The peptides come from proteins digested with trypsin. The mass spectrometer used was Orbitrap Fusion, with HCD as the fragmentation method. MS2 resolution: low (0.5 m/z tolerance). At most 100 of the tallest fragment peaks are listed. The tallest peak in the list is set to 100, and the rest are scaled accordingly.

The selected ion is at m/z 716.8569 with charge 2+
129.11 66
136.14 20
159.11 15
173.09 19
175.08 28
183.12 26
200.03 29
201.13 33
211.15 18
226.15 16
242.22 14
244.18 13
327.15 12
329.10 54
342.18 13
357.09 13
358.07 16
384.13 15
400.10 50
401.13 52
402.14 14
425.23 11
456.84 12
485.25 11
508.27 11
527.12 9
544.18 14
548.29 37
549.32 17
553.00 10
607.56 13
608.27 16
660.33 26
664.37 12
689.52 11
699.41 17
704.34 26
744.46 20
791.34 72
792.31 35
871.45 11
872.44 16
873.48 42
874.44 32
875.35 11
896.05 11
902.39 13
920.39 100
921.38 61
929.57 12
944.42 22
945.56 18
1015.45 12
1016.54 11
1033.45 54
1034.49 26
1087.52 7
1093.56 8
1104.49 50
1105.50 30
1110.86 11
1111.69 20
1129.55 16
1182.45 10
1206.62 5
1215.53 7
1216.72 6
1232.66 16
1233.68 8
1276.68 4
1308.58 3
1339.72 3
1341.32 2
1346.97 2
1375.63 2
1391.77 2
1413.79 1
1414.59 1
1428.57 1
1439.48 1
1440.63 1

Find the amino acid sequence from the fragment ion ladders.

Neutral precursor mass: 1431.699 Da, from m/z 716.8569 at charge 2+.

Reading from the C-terminal end, the y series starts at water plus a proton (19.018):
y1 175.08: +156.06 = R
y3 401.13: +226.05 = maybe E + P, or L/I + L/I; order not shown
y4 548.29: +147.16 = F
y? 704.34: +156.05 = maybe R, or G + V; order not shown
y? 791.34: +87.00 = S
y? 920.39: +129.05 = E
y? 1033.45: +113.06 = L/I
y? 1104.49: +71.04 = A
y? 1232.66: +128.17 = K/Q
From the last y ion up to MH+: 200.05 = maybe A + E, or C + P, or L/I + S, or T + V; order not shown

Beginning at a proton (1.007), read the b ions from the N-terminus:
b2 201.13: +200.12 = maybe A + E, or C + P, or L/I + S, or T + V; order not shown
b3 329.10: +127.97 = K/Q
b4 400.10: +71.00 = A
b? 1129.55: +729.45 = an unread stretch
Beyond the last b ion, up to the whole peptide (MH+, less water): 285.15 = maybe E + R, or V + W; order not shown

Across the two ladders, b 1129.55 to the complement of y 401.13: 96.97 = P
Across the two ladders, b 1129.55 to the complement of y 175.08: 129.08 = E

Sequence with mass gaps: [200.12](K/Q)ALES[156.05]FPER. L stands for leucine or isoleucine, which have the same mass.

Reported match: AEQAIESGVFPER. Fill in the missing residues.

200.12: AE, 200.080 by calculation
156.05: GV, 156.090 by calculation
Peptide mass: 1431.699 Da (calculated).

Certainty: secure, 99%
Explained peaks: a2 = 173.09, y1 = 175.08, b2-H2O = 183.12, b2 = 201.13, b3 = 329.10, y3-NH3 = 384.13, b4 = 400.10, y3 = 401.13, y3 M+1 = 402.14, a5 = 485.25, y4 = 548.29, y4 M+1 = 549.32, y10++ = 553.00, y6 = 704.34, y7 = 791.34, y7 M+1 = 792.31, y8-H2O = 902.39, y8 = 920.39, y8 M+1 = 921.38, b10-NH3 or y9-H2O = 1015.45, y9 = 1033.45, y9 M+1 = 1034.49, y10-NH3 = 1087.52, y10 = 1104.49, y10 M+1 = 1105.50, b11 = 1129.55, y11-NH3 = 1215.53, y11-NH3 M+1 = 1216.72, y11 = 1232.66, y11 M+1 = 1233.68